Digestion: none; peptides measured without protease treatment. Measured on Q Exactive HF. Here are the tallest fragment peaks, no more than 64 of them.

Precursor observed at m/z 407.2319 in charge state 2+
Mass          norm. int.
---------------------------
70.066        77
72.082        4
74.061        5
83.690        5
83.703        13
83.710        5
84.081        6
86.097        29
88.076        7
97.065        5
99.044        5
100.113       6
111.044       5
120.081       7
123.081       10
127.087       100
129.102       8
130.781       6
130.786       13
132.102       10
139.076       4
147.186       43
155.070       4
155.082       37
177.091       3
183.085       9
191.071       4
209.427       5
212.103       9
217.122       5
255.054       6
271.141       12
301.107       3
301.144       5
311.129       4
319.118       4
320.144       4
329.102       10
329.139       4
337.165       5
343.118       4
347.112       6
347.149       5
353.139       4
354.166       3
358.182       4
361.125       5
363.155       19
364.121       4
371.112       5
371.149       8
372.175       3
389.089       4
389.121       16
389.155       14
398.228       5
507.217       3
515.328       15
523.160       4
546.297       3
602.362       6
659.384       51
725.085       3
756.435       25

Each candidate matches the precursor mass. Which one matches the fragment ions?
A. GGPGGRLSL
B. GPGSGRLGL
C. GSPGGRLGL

B
Matched b and y ion counts: 4 for A, 7 for B and 3 for C.

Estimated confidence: 90%
Peak labels: 70.066 [immonium P], 86.097 [immonium L/I], 127.087 [a2], 132.102 [y1], 155.082 [b2], 212.103 [b3], 358.182 [int GSGR], 398.228 [parent-H2O^2+], 515.328 [y5], 602.362 [y6], 659.384 [y7], 756.435 [y8]